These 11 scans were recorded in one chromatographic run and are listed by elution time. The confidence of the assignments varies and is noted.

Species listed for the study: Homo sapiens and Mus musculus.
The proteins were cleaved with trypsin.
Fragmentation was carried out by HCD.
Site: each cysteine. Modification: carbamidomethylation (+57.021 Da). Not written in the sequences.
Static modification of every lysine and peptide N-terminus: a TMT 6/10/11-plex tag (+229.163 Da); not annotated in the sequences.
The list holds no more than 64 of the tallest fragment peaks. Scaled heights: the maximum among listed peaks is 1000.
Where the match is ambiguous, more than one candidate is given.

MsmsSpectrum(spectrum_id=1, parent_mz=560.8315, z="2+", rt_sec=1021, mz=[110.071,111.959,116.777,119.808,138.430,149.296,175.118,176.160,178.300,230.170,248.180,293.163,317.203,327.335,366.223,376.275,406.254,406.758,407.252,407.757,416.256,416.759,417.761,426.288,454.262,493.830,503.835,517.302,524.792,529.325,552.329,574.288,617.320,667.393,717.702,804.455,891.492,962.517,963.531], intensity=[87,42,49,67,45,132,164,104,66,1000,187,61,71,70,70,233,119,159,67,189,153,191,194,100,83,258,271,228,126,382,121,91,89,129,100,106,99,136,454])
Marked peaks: no ion series assigned
Shortlist: unassigned

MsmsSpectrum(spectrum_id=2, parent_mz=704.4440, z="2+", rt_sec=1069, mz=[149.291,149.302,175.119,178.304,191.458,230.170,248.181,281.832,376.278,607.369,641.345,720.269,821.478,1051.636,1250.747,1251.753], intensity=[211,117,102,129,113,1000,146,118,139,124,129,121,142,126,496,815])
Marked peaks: no ion series assigned
Shortlist: no reliable match

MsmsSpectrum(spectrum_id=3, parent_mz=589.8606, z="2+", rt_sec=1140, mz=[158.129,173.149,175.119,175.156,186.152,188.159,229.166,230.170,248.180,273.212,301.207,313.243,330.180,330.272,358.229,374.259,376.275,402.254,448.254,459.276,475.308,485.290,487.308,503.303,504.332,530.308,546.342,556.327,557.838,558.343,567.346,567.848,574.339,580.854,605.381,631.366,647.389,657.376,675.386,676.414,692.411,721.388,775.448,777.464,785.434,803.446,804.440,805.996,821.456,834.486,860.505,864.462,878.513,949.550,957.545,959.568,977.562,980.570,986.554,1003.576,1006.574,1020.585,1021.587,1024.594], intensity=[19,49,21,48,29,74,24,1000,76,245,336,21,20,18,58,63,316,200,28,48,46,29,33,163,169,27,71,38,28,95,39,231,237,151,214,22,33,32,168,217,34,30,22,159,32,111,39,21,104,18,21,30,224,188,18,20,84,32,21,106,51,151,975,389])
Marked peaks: no ion series assigned
Shortlist: unidentified

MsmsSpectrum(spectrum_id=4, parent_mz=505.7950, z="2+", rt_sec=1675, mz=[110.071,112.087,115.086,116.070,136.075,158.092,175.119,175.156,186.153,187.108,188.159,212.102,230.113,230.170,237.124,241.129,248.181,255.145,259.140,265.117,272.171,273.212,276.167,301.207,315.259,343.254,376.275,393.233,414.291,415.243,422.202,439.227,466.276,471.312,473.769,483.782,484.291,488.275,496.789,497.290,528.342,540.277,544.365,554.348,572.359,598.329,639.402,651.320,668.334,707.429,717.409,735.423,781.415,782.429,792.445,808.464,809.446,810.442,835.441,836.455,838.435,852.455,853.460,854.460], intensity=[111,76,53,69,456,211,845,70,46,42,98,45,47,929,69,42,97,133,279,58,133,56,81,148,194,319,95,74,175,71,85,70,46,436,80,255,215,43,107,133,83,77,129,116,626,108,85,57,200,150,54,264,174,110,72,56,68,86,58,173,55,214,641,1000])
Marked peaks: no ion series assigned
Shortlist: unknown

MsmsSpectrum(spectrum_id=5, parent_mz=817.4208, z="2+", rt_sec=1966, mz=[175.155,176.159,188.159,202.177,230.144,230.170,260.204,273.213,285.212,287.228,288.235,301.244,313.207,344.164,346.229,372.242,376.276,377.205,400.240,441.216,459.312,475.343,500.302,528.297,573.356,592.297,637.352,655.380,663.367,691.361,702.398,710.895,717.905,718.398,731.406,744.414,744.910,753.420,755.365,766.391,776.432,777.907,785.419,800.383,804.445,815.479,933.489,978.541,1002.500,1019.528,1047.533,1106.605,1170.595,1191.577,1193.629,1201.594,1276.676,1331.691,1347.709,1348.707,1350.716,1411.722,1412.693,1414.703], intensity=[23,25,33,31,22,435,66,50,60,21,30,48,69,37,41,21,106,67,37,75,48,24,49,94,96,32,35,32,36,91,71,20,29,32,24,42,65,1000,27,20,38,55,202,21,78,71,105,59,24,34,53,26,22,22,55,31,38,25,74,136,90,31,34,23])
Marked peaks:
ion	m/z
y1	376.276
y3	637.352
y4	766.391
y7	1170.595
b1	377.205
b3	592.297
b4	755.365
y2-CH4SO	459.312
y3-CH4SO	573.356
y4-CH4SO	702.398
y5-CH4SO	815.479
y6-CH4SO	978.541
y7-CH4SO	1106.605
y8-CH4SO	1193.629
b2-CH4SO	400.240
b3-CH4SO	528.297
b4-CH4SO	691.361
b5-CH4SO	804.445
b6-CH4SO	933.489
b7-CH4SO	1047.533
precursor-CH4SO^2	785.419
intact tag	230.170
Shortlist:
#1 M(ox)SQYLENM(ox)K (0.90)
Calculated monoisotopic mass: 1632.8257 Da
Mass error: +0.8 ppm

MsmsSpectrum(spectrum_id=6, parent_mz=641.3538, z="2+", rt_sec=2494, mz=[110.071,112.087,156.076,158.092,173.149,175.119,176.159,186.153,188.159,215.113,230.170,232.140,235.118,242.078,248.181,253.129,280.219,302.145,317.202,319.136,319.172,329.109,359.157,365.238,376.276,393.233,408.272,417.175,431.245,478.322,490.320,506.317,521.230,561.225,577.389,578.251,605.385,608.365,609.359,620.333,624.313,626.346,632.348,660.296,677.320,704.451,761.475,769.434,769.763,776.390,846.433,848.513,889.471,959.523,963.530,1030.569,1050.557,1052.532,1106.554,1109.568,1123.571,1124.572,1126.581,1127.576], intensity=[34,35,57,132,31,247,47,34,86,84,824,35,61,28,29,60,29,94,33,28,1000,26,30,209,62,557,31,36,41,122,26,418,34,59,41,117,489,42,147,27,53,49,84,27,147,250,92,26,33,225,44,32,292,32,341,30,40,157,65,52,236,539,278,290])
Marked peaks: no ion series assigned
Shortlist: no confident match

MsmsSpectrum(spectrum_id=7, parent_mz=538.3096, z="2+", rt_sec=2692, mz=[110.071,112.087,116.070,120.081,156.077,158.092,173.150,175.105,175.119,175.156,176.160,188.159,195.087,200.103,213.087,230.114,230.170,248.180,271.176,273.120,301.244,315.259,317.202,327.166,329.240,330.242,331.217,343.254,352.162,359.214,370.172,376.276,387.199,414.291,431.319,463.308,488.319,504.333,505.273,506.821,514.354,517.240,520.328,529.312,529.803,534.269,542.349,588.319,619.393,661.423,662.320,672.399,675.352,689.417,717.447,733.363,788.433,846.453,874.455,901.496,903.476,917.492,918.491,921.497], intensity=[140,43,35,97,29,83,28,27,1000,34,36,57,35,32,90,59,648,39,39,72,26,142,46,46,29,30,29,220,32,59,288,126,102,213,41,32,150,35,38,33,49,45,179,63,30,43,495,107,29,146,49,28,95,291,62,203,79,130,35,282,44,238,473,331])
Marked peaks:
ion	m/z
y1	175.119
y3	387.199
y4	534.269
y5	662.320
y6	733.363
b1	343.254
b2	414.291
b3	542.349
b4	689.417
b6	901.496
y1-NH3	158.092
y2-NH3	273.120
y3-NH3	370.172
y4-NH3	517.240
a1	315.259
a3	514.354
a4	661.423
int AQ	200.103
int PD	213.087
immonium R-NH3	112.087
immonium F	120.081
intact tag	230.170
Shortlist:
#1 LAQFPDR (0.75)

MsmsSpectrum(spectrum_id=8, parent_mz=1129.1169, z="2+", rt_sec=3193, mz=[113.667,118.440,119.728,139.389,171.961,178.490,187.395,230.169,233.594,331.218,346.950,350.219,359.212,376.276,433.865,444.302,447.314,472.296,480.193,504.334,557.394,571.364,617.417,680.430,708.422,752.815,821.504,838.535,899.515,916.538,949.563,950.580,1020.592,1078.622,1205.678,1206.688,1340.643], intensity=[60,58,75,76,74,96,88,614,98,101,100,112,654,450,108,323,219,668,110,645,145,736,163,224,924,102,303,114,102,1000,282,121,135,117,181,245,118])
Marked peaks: no ion series assigned
Shortlist: none found

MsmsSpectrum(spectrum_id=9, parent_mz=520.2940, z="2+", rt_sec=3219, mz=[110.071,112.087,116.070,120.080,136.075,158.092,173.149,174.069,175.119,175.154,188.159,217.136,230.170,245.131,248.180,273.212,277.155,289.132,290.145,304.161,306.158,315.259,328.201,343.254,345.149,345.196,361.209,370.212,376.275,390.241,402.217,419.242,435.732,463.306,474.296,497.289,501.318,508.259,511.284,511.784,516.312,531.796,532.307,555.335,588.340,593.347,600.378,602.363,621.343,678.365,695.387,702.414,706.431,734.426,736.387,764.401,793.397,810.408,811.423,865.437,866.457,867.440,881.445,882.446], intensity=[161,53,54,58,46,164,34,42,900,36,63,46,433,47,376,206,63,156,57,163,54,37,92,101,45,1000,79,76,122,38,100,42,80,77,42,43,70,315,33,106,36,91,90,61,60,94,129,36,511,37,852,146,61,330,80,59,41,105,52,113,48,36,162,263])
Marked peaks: no ion series assigned
Shortlist: no peptide assigned

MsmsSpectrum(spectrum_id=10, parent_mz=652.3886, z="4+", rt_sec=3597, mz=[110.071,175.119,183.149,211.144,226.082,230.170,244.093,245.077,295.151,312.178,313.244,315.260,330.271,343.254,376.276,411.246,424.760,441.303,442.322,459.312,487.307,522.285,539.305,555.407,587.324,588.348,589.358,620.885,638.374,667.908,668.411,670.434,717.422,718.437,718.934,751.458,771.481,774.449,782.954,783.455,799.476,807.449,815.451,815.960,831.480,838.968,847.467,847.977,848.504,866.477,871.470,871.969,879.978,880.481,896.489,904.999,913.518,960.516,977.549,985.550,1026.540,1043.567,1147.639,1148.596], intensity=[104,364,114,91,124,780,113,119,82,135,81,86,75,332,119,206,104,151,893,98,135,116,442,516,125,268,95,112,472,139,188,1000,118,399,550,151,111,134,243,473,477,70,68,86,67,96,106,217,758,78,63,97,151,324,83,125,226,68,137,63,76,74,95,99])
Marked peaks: no ion series assigned
Shortlist: no peptide assigned
Part of the spectrum fits: LVLDENEETKEPLVQVHR [z=4] - y1 175.119, y2 312.178, y3 411.246, b2 442.322, y4 539.305, b3 555.407, y5 638.374, b4 670.434, y6 751.458, b5 799.476, b6 913.518, y8 977.549

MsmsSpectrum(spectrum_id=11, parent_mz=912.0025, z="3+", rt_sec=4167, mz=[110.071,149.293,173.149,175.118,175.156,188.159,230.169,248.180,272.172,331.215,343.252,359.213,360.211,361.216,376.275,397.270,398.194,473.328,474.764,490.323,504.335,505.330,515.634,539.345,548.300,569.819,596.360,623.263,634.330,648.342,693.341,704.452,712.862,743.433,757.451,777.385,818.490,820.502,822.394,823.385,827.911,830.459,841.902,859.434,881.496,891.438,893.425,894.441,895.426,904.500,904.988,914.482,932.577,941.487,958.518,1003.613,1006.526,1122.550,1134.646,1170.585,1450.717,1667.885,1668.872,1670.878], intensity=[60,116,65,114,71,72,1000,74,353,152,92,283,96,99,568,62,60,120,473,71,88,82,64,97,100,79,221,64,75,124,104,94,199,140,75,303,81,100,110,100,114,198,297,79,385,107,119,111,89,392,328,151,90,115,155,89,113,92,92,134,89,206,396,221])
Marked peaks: no ion series assigned
Shortlist: unidentified